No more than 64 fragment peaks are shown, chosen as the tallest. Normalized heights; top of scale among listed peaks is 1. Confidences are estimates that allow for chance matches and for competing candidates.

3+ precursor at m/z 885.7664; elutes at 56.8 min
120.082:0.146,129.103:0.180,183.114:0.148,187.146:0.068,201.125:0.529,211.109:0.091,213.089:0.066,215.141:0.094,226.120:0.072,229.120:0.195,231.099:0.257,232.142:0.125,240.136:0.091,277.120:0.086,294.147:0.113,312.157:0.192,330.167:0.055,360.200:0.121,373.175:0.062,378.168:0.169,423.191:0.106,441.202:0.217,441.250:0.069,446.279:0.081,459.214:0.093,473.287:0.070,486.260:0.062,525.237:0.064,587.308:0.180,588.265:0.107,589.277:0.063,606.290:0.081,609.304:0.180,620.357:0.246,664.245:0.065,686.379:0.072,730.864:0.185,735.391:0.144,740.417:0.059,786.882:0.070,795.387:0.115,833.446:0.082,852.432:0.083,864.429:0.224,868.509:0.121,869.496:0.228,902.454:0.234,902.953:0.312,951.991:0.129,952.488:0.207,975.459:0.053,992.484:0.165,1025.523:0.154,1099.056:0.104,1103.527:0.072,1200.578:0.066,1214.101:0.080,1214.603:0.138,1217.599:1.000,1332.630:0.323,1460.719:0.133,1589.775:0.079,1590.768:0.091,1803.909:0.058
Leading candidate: EVTEFFVTLEKDPQQEDFLQGR (confidence 99%)
Elemental formula: C119H179N29O40
Termini: one end was not made by the enzyme
Ions assigned:
120.082:0.146 = imm. F,129.103:0.180 = unknown,183.114:0.148 = unknown,187.146:0.068 = TL-28 internal,201.125:0.529 = a2,211.109:0.091 = b2-18,213.089:0.066 = DP internal,215.141:0.094 = TL internal,226.120:0.072 = PQ internal,229.120:0.195 = b2,231.099:0.257 = TE internal,232.142:0.125 = y2,240.136:0.091 = unknown,277.120:0.086 = EF internal,294.147:0.113 = unknown,312.157:0.192 = b3-18,330.167:0.055 = b3,360.200:0.121 = y3,373.175:0.062 = EKD internal,378.168:0.169 = TEF internal,423.191:0.106 = unknown,441.202:0.217 = b4-18,441.250:0.069 = unknown,446.279:0.081 = unknown,459.214:0.093 = b4,473.287:0.070 = y4,486.260:0.062 = LEKD internal,525.237:0.064 = TEFF internal,587.308:0.180 = unknown,588.265:0.107 = b5-18,589.277:0.063 = unknown,606.290:0.081 = unknown,609.304:0.180 = y10^2+,620.357:0.246 = y5,664.245:0.065 = unknown,686.379:0.072 = unknown,730.864:0.185 = y12^2+,735.391:0.144 = y6,740.417:0.059 = unknown,786.882:0.070 = y13-17^2+,795.387:0.115 = y13^2+,833.446:0.082 = unknown,852.432:0.083 = unknown,864.429:0.224 = y7,868.509:0.121 = unknown,869.496:0.228 = unknown,902.454:0.234 = y15^2+,902.953:0.312 = y15^2+ isotope,951.991:0.129 = y16^2+,952.488:0.207 = y16^2+ isotope,975.459:0.053 = y8-17,992.484:0.165 = y8,1025.523:0.154 = y17^2+,1099.056:0.104 = y18^2+,1103.527:0.072 = y9-17,1200.578:0.066 = y10-17,1214.101:0.080 = y20^2+,1214.603:0.138 = y20^2+ isotope,1217.599:1.000 = y10,1332.630:0.323 = y11,1460.719:0.133 = y12,1589.775:0.079 = y13,1590.768:0.091 = y13 isotope,1803.909:0.058 = y15

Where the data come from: Digestion protease: trypsin. Setup: Orbitrap Exploris 480, HCD.